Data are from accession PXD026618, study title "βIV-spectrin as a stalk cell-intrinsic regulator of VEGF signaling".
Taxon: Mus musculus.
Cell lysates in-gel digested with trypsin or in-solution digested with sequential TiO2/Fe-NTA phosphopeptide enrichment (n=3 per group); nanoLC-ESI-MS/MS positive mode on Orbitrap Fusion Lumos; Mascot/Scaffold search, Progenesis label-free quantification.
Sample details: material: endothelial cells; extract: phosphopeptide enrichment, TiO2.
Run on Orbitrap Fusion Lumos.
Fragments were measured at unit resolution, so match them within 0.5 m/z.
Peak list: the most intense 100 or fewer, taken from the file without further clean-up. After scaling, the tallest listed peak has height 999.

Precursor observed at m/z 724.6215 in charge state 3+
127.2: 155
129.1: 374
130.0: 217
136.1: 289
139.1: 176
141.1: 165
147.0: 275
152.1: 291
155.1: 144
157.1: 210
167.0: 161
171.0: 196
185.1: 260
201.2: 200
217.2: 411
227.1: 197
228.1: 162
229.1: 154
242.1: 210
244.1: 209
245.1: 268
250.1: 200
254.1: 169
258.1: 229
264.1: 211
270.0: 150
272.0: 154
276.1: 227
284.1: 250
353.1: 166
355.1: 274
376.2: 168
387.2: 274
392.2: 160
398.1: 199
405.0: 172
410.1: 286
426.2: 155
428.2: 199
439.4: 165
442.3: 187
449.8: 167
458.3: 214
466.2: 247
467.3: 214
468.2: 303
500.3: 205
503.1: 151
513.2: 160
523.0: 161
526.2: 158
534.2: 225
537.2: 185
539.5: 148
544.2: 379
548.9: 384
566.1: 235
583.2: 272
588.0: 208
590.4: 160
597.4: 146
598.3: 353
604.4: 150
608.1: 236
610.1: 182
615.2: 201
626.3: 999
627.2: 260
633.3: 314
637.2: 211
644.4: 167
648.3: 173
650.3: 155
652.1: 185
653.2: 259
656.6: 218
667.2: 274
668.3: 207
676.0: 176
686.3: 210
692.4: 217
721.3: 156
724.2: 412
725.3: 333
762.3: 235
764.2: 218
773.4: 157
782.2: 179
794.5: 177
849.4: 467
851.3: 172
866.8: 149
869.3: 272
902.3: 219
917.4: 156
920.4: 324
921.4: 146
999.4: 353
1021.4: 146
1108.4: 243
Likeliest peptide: DEGGS[+79.9663]PEGASPSTASEVEEEK
How sure: leaning, 75%
Other candidates: DEGGSPEGAS[+79.9663]PSTASEVEEEK [doubtful, 20%]
Precursor neutral mass: 2170.843 Da
Peak annotations (top candidate): y1 at 147.0, y2 at 276.1, y4 at 534.2, y5 at 633.3, y6 at 762.3, y7 at 849.4, y8 at 920.4, y9 at 1021.4, y10 at 1108.4, b2 at 245.1, y1-H2O at 129.1, y3-H2O at 387.2, b3-H2O at 284.1, b5-H3PO4 at 428.2, b10-H3PO4 at 869.3, b16-H3PO4^2 at 721.3, a2 at 217.2, y8 iso1 at 921.4